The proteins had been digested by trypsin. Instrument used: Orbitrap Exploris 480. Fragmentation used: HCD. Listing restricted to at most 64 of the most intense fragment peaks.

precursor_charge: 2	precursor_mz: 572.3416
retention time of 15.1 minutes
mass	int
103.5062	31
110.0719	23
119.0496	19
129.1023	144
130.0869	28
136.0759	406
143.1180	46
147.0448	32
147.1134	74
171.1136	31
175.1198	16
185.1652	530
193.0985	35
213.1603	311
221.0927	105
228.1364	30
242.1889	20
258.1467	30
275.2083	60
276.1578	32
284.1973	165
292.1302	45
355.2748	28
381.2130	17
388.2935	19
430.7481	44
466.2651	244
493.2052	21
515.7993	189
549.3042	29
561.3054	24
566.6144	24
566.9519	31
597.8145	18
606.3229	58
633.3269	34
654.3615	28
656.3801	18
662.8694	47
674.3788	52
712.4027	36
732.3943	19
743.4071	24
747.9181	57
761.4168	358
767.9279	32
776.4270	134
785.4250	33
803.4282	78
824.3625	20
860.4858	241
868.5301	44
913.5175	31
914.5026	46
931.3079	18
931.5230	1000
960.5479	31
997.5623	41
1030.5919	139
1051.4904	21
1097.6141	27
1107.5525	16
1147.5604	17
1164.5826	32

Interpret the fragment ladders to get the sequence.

The precursor is at m/z 572.3416, its charge is 2+, and its neutral mass is 1142.669 Da.

We read the y series from the C-terminus, starting from water plus a proton (19.018):
y1 147.1134: +128.0956 = K
y2 276.1578: +129.0444 = E
y4 561.3054: +285.1476 = a gap consistent with E + R, or V + W
y5 674.3788: +113.0734 = L/I
y6 761.4168: +87.0380 = S
y7 860.4858: +99.0690 = V
y8 931.5230: +71.0372 = A
y9 1030.5919: +99.0689 = V
MH+ minus the last y ion: 113.08 = L/I

b ladder from the N-terminus, baseline proton = 1.007:
b2 213.1603: +212.1530 = a gap consistent with L/I + V
b3 284.1973: +71.0370 = A
b? 868.5301: +584.3328 = a stretch that the mass alone does not identify
b? 997.5623: +129.0322 = E
MH+ minus water minus the last b ion: 128.10 = K

Partial sequence: LVAVSL[285.1476]EK. L stands for leucine or isoleucine, which have the same mass.

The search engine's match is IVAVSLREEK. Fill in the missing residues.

The gap of 285.1476 is RE, calculated 285.144.
Its calculated mass is 1142.666 Da, and the precursor gives 1142.669.

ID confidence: confident, 99%
Assignments:
* 147.1134 = y1
* 276.1578 = y2
* 561.3054 = y4
* 674.3788 = y5
* 761.4168 = y6
* 381.2130 = y6^2
* 860.4858 = y7
* 430.7481 = y7^2
* 931.5230 = y8
* 466.2651 = y8^2
* 1030.5919 = y9
* 515.7993 = y9^2
* 213.1603 = b2
* 284.1973 = b3
* 868.5301 = b8
* 997.5623 = b9
* 129.1023 = y1-H2O
* 130.0869 = y1-NH3
* 258.1467 = y2-H2O
* 656.3801 = y5-H2O
* 743.4071 = y6-H2O
* 913.5175 = y8-H2O
* 914.5026 = y8-NH3
* 185.1652 = a2
* 143.1180 = internal VA-CO
* 171.1136 = internal VA